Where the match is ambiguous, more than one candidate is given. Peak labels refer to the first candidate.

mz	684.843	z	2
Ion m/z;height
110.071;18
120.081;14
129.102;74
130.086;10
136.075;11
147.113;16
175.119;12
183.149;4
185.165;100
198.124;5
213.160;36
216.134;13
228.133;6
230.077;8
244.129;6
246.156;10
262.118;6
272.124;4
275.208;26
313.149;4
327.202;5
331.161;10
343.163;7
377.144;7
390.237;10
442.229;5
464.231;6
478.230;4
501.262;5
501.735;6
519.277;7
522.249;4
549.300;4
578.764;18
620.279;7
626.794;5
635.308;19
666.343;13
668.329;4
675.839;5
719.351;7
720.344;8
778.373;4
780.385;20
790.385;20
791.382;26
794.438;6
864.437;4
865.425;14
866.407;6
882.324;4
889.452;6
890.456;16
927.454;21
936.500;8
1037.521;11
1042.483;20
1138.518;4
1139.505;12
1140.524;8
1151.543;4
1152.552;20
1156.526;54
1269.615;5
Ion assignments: 120.081 is imm. F, 129.102 is y1-H2O, 130.086 is y1-NH3, 147.113 is y1, 185.165 is a2, 213.160 is b2, 216.134 is internal DK-CO, 228.133 is internal LN, 230.077 is internal ND, 244.129 is internal DK, 262.118 is internal FN, 275.208 is y2, 327.202 is b3, 343.163 is internal LND, 377.144 is internal NDF, 390.237 is y3, 442.229 is b4, 464.231 is y7^2, 501.262 is y4-H2O, 519.277 is y4, 578.764 is y9^2, 626.794 is y10-NH3^2, 635.308 is y10^2, 666.343 is y5, 675.839 is prec-H2O^2, 780.385 is y6, 927.454 is y7, 1042.483 is y8, 1138.518 is y9-H2O, 1139.505 is y9-NH3, 1156.526 is y9, 1269.615 is y10
Candidate peptides:
* VLNDFNFEDKK, 0.99
Share of listed intensity explained: 67%
Backbone bonds with an ion: 10 of 10
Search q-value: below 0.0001

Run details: Taxonomy: Maribacter sp. MAR_2009_72. The sample: strain: MAR_2009_72 (DSM 29384); material: cells; medium: HaHa_100V with 0.3 g/L casamino acids; treatment: galactose; dose: 2 g/L; time: harvest at OD600 0.25. Enzymatic digestion was performed using trypsin. Instrument used: Q Exactive HF. Fragmentation used: HCD.